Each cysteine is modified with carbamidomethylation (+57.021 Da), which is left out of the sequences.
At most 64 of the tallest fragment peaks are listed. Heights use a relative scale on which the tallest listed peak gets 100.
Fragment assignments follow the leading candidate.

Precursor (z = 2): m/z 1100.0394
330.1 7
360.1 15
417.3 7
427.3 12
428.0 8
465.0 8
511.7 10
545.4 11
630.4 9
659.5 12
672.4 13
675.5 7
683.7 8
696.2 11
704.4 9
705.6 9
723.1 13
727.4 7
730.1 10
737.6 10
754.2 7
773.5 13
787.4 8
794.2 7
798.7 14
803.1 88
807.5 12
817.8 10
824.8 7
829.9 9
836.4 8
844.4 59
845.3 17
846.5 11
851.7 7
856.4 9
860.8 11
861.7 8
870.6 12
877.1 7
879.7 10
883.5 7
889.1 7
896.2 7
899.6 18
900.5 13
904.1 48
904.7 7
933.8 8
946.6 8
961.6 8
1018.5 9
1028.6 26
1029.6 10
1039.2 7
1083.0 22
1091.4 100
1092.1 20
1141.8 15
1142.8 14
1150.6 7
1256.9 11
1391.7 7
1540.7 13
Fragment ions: [(360.1, "y(3) +NVK"), (417.3, "y(4) +G"), (545.4, "y(5) +K"), (659.5, "y(6) +N"), (1028.6, "y(9) +KQI"), (1141.8, "y(10) +L"), (1256.9, "y(11) +D"), (672.4, "y(12)++ +S"), (803.1, "y(14)++ +NF"), (860.8, "y(15)++ +N[+0.9840]"), (904.1, "y(16)++ +S"), (961.6, "y(17)++ +D"), (856.4, "b(7)"), (1540.7, "b(13)"), (883.5, "y(8)-NH3"), (794.2, "y(14)-H2O++"), (851.7, "y(15)-H2O++"), (1091.4, "precursor-H2O++"), (1029.6, "y(9) iso1")]
Top candidate: NYDSN[+0.9840]NFSDLKQINKGNVK (prob. 0.80) / NYDSNN[+0.9840]FSDLKQINKGNVK (prob. 0.15)

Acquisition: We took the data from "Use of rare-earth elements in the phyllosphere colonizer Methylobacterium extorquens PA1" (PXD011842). The biological source of the sample is Methylorubrum extorquens PA1. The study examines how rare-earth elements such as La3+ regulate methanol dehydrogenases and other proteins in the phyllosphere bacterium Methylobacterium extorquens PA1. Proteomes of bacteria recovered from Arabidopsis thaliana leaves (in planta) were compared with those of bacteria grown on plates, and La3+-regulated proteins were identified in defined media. Proteins were cut into peptides with trypsin. Which instrument and fragmentation? Orbitrap Fusion and HCD. Low-resolution MS/MS; allow 0.5 m/z on fragment masses.